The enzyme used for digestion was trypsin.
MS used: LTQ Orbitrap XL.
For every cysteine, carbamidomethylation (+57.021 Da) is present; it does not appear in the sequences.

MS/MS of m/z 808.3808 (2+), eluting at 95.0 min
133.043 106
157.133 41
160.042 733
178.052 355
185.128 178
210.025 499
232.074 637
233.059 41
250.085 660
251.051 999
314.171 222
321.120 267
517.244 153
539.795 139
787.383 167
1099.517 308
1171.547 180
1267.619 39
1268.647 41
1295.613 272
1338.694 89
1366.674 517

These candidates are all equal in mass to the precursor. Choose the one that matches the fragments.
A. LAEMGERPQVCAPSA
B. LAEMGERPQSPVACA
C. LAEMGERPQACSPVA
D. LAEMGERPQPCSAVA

(B)

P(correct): 99%
Ion assignments: 133.04 (Imm-C(cam)), 157.13 (a2), 185.13 (b2), 232.07 (y2-H2O), 250.09 (y2), 314.17 (b3), 321.12 (y3), 517.24 (y5), 787.38 (b7), 1099.52 (b10), 1171.55 (y11), 1366.67 (b13)